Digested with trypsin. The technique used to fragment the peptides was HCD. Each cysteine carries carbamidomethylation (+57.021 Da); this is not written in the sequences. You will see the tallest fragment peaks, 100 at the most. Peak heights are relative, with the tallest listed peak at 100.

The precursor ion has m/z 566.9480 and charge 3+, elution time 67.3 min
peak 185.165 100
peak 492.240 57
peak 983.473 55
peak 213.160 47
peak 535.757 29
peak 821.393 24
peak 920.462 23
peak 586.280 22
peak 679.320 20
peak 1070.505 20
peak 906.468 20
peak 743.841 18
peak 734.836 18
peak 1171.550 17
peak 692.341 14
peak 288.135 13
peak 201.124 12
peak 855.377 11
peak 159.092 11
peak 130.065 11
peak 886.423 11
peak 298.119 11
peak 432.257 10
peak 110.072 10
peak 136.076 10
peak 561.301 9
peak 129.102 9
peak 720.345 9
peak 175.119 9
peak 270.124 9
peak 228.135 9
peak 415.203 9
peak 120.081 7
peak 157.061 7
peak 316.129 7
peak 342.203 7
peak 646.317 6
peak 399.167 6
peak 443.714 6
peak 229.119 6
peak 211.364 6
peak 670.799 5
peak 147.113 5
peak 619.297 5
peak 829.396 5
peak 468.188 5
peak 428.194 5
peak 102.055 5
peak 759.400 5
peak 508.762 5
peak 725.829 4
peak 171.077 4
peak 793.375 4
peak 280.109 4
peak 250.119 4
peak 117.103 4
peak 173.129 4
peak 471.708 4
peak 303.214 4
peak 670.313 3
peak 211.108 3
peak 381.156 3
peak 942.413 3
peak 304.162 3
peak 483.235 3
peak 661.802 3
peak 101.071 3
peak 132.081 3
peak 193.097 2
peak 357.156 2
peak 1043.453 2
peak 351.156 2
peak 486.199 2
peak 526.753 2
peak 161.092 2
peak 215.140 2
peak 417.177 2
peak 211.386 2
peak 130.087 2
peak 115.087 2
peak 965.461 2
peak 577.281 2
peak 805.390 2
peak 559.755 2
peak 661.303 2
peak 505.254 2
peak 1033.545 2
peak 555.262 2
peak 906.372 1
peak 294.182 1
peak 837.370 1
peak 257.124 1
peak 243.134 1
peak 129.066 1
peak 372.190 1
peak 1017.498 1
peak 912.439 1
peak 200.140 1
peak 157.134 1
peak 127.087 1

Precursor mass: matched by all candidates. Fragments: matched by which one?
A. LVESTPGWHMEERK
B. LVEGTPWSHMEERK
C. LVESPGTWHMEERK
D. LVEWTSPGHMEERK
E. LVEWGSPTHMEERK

Option: D; peptide: LVEWTSPGHMEERK.

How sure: very strong
Fragment ions:
185.165	a2
492.240	y8(2+)
983.473	y8
213.160	b2
535.757	y9(2+)
586.280	y10(2+)
679.320	y11(2+)
1070.505	y9
743.841	y12(2+)
734.836	y12-H2O(2+)
1171.550	y10
692.341	y5
288.135	int WT
201.124	int VE-CO
159.092	immonium W
886.423	y7
298.119	int EW-H2O
432.257	y3
110.072	immonium H
561.301	y4
129.102	y1-H2O
270.124	int WT-H2O
415.203	y6(2+)
316.129	int EW
342.203	b3
399.167	int EWT-H2O
443.714	y7(2+)
229.119	int VE
147.113	y1
829.396	y6
102.055	immonium E
793.375	y13(2+)
303.214	y2
670.313	y11-H2O(2+)
211.108	int VE-H2O
483.235	y8-H2O(2+)
526.753	y9-H2O(2+)
417.177	int EWT
130.087	y1-NH3
965.461	y8-H2O